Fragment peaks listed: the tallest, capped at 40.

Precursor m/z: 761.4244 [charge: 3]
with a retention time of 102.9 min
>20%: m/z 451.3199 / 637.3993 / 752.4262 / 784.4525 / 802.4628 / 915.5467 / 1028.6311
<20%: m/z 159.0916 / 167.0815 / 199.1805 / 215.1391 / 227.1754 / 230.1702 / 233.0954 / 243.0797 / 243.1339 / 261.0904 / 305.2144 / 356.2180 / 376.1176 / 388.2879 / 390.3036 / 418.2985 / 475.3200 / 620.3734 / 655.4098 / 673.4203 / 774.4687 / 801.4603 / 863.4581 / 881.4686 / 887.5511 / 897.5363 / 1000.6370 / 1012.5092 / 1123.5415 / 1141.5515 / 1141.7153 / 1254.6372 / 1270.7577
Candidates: {"(+304.21)-IGPTELLIEMEDWK(+304.21)": "99%"}
Chemical formula: C92[13C]14H170N18[15N]4O30S
Precursor mass error: -0.5 ppm
Intensity explained: 99%
Backbone bonds with an ion: 12 of 13
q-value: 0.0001
Source protein: Fibrinogen beta chain (Fgb, P14480)
Species: Rattus norvegicus
Neutral mass: 2281.251 Da
Residues the ladder does not order: P3-T4
Ion assignments: {"802.46": "b5", "915.55": "b6", "1028.63": "b7", "451.32": "y1", "637.40": "y2", "784.45": "b5-H2O", "752.43": "y3", "881.47": "y4", "655.41": "b4-H2O", "1012.51": "y5", "418.30": "b1", "1141.55": "y6", "673.42": "b4", "1141.72": "b8", "159.09": "W immonium", "475.32": "b2", "243.13": "EL internal", "1270.76": "b9", "305.21": "intact tag", "863.46": "y4-H2O", "887.55": "a6", "233.10": "EM-CO internal", "1254.64": "y7", "261.09": "EM internal", "774.47": "a5", "1123.54": "y6-H2O", "199.18": "LL-CO internal", "376.12": "MED internal", "897.54": "b6-H2O", "1000.64": "a7", "227.18": "LL internal", "356.22": "ELL internal", "620.37": "y2-NH3", "390.30": "a1", "215.14": "EL-CO internal", "243.08": "EM-H2O internal"}

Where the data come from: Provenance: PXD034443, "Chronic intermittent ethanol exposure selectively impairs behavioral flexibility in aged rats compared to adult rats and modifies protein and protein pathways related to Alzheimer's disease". In terms of species, the sample is from Rattus norvegicus. Sample conditions: material: hippocampus; time: aged (70 weeks old at start); tmt mix: ethanol gavage and water gavage rats; fraction: 3. Proteolytic enzyme: trypsin. Acquisition was done on Q Exactive HF.